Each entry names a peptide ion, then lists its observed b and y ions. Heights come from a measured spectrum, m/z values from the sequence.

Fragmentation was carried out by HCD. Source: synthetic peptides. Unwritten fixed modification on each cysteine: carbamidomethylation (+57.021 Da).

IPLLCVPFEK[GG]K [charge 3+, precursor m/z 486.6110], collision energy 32
147.11 = 4 = y1
211.14 = 25 = b2
324.23 = 36 = b3
381.71 = 62 = y5^2
389.25 = 36 = y2
437.31 = 22 = b4
518.29 = 30 = y3
597.34 = 48 = b5
665.36 = 42 = y4
672.87 = 6 = y10^2
696.41 = 22 = b6
762.41 = 100 = y5
861.48 = 4 = y6
1021.51 = 5 = y7
1134.60 = 3 = y8

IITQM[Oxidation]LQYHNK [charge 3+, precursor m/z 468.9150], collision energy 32
147.11 = 28 = y1
227.18 = 55 = b2
261.16 = 99 = y2
328.22 = 3 = b3
345.17 = 2 = y5^2
398.21 = 83 = y3
401.71 = 4 = y6^2
456.28 = 7 = b4
475.23 = 21 = y7^2
539.26 = 18 = y8^2
561.28 = 96 = y4
589.78 = 100 = y9^2
603.32 = 9 = b5
629.82 = 2 = b10^2
646.33 = 23 = y10^2
689.34 = 64 = y5
802.42 = 81 = y6
949.46 = 94 = y7
1077.51 = 9 = y8
1178.56 = 4 = y9

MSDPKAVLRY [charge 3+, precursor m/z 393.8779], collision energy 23
219.08 = 3 = b2
334.11 = 19 = b3
375.24 = 3 = y6^2
423.76 = 100 = y7^2
451.27 = 3 = y3
481.28 = 3 = y8^2
524.79 = 39 = y9^2
550.33 = 4 = y4
621.37 = 17 = y5
749.47 = 3 = y6

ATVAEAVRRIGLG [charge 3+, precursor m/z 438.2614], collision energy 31
173.09 = 11 = b2
189.12 = 1 = y2
421.27 = 8 = y8^2
485.79 = 7 = y9^2
521.31 = 64 = y10^2
570.85 = 100 = y11^2
621.37 = 27 = y12^2

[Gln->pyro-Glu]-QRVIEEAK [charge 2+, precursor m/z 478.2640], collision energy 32
147.11 = 66 = y1
218.15 = 96 = y2
268.14 = 16 = b2
305.17 = 3 = b5^2
347.19 = 10 = y3
367.21 = 5 = b3
369.69 = 2 = b6^2
476.24 = 10 = y4
480.29 = 18 = b4
589.32 = 6 = y5
609.34 = 41 = b5
688.39 = 7 = y6
738.38 = 100 = b6
809.42 = 36 = b7

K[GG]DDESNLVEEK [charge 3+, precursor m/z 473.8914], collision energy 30
147.11 = 31 = y1
203.10 = 1 = y3^2
237.10 = 1 = b3^2
252.64 = 3 = y4^2
276.16 = 34 = y2
301.62 = 2 = b4^2
309.18 = 3 = y5^2
345.14 = 10 = b5^2
358.17 = 16 = b2
402.16 = 1 = b6^2
405.20 = 56 = y3
473.20 = 24 = b3
504.27 = 100 = y4
602.24 = 30 = b4
617.35 = 36 = y5
689.27 = 19 = b5
731.39 = 14 = y6
803.32 = 41 = b6
818.43 = 7 = y7
916.40 = 8 = b7